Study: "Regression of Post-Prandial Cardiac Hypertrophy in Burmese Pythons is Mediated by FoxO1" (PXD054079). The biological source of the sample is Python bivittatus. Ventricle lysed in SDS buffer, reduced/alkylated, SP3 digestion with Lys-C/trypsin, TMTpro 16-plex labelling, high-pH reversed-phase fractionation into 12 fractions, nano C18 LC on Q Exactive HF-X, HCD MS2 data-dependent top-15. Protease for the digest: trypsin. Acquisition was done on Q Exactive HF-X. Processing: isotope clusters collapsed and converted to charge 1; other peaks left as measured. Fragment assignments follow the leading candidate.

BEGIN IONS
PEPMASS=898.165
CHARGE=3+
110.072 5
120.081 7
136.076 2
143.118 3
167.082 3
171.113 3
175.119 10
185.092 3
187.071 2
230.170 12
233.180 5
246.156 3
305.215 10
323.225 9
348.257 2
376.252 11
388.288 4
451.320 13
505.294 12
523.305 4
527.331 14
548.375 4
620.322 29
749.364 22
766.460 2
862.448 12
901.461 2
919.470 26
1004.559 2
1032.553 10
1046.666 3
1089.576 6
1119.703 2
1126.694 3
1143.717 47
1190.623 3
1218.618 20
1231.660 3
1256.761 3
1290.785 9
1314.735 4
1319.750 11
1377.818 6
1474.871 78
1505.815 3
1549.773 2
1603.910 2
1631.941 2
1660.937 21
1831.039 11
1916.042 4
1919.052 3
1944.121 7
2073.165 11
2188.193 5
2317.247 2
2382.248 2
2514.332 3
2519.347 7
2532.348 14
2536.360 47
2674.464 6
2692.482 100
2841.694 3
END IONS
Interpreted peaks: 175.12 [y1], 246.16 [y2], 527.33 [y5], 1046.67 [y7], 1143.72 [y8], 1290.79 [y9], 1377.82 [y10], 1474.87 [y11], 1603.91 [y12], 1660.94 [y13], 1831.04 [y15], 1944.12 [y16], 2073.17 [y17], 2188.19 [y18], 2317.25 [y19], 376.25 [b1], 505.29 [b2], 620.32 [b3], 749.36 [b4], 862.45 [b5], 919.47 [b6], 1032.55 [b7], 1089.58 [b8], 1218.62 [b9], 1549.77 [b12], 1126.69 [y8-NH3], 901.46 [b6-H2O], 348.26 [a1], 1004.56 [a7], 1190.62 [a9], 2692.48 [precursor], 143.12 [int(IG-CO)], 167.08 [int(PS-H2O)], 171.11 [int(IG)], 185.09 [int(PS)], 187.07 [int(GE)], 120.08 [immonium F], 305.22 [cleaved tag]
Peptide call: (+304.21)-AEN(+0.98)EIGIGEPSFPSK(+304.21)PAIAR, 99%
Formula: C108[13C]14H196N26[15N]4O37
Theoretical neutral mass: 2691.4729 Da
Matched intensity: 75%
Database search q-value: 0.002
Protein match: Titin (TTN, A0A9F5I8Y1)
Location: 17765-17784
Residues whose order the peaks leave open: S14-K15, P16-I18